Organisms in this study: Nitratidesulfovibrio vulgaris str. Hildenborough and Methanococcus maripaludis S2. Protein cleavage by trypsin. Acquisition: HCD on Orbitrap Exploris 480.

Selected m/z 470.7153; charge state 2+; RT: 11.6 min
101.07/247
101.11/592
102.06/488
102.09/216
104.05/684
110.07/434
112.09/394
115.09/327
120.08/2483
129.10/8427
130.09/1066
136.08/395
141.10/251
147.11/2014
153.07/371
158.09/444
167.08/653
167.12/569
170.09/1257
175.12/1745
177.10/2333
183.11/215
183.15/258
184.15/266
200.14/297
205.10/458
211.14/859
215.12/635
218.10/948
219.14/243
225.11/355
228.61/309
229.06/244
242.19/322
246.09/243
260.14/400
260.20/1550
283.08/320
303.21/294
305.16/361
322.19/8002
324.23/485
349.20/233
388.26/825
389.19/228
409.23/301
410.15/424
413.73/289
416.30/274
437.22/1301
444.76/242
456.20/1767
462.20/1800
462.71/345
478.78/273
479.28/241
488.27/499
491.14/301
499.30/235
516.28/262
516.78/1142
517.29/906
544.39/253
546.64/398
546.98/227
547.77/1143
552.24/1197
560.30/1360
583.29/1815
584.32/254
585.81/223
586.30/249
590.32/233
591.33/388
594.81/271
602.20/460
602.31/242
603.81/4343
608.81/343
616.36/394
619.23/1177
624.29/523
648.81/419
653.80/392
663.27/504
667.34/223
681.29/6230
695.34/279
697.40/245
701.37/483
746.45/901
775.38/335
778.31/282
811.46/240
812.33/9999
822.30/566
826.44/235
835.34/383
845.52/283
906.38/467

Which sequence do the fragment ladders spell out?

Given a precursor m/z of 470.7153 and a charge of 2+, the neutral mass equals 939.416 Da.

y series, reading in from the C-terminus, initial value water plus a proton (19.018):
y1 175.12: +156.10 = R
y2 322.19: +147.07 = F
y3 437.22: +115.03 = D
y4 552.24: +115.02 = D
y5 681.29: +129.05 = E
y6 812.33: +131.04 = M
From the final y ion to the whole peptide (MH+): 128.09 = K

For the b series, read from the N-terminus and start from a proton (1.007):
b2 260.14: +259.13 = possibly K + M
b3 389.19: +129.05 = E

With a calculated mass of 939.412 Da, KMEDDFR is the matched peptide.

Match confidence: high, 99%
Interpreted peaks: 812.33 is y(6), 322.19 is y(2), 681.29 is y(5), 120.08 is imm(F), 462.20 is prec-NH3²⁺, 175.12 is y(1), 437.22 is y(3), 552.24 is y(4), 104.05 is imm(M), 101.11 is a(1), 663.27 is y(5)-H2O, 102.06 is imm(E), 158.09 is y(1)-NH3, 260.14 is b(2), 112.09 is imm(R-NH3), 305.16 is y(2)-NH3, 491.14 is internal MEDD, 389.19 is b(3)